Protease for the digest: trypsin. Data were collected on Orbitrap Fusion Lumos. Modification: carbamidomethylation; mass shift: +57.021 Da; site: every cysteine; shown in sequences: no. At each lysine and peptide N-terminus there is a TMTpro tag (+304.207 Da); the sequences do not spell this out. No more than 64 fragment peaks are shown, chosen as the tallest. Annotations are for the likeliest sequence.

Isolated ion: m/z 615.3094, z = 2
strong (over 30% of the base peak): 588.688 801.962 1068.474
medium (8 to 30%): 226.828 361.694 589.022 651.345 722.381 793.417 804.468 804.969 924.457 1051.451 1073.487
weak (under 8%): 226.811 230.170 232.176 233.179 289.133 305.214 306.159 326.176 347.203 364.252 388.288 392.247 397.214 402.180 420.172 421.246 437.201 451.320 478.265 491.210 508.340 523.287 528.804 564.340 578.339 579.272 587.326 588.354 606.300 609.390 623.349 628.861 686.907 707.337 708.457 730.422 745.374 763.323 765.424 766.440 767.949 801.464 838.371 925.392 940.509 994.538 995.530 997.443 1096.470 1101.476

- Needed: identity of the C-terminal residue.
  Arginine, i.e. R.

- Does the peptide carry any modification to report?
  No, none to report.

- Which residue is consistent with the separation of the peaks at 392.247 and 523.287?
  Here the gap is 131.040, a match for methionine (M) with its residue mass of 131.040.

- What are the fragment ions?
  [(306.159, "y2"), (437.201, "y3"), (579.272, "y5"), (707.337, "y6"), (838.371, "y7"), (392.247, "b1"), (523.287, "b2"), (651.345, "b3"), (722.381, "b4"), (793.417, "b5"), (924.457, "b6"), (289.133, "y2-NH3"), (420.172, "y3-NH3"), (491.210, "y4-NH3"), (364.252, "a1"), (623.349, "a3"), (765.424, "a5"), (606.300, "prec-H2O 2+"), (305.214, "tag ion")]

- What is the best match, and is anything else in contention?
  SMQAAMMR [99%]

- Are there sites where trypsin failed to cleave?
  No.

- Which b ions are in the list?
  b1, b2, b3, b4, b5 and b6.